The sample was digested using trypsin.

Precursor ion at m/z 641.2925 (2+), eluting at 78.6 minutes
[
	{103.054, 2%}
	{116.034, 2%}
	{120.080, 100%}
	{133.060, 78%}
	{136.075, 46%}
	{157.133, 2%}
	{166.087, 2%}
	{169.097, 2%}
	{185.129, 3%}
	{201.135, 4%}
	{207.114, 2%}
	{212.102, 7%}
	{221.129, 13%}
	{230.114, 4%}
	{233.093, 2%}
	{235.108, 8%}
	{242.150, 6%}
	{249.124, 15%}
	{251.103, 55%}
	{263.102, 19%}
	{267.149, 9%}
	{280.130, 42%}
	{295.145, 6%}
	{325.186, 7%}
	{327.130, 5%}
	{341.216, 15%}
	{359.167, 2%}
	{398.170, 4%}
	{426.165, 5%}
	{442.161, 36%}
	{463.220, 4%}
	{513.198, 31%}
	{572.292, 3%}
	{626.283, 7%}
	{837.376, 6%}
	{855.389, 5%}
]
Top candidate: DYYALQTFFN
Match confidence: 99%
Chemical formula: C62H80N12O18; Error: -0.7 ppm; Share of listed intensity explained: 91%; Bonds covered: 6 of 9; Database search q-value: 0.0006; Order taken from the database: D1-Y3, Q6-T7
Interpreted peaks:
116.034 y1-17
120.080 imm. F
133.060 y1
136.075 imm. Y
157.133 internal AL-28
185.129 internal AL
207.114 internal YA-28
212.102 internal QT-18
221.129 internal TF-28
230.114 internal QT
235.108 internal YA
242.150 internal LQ
249.124 internal TF
251.103 a2
263.102 y2-17
267.149 internal FF-28
280.130 y2
295.145 internal FF
398.170 internal YYA
442.161 b3
513.198 b4
626.283 b5
837.376 b7-18
855.389 b7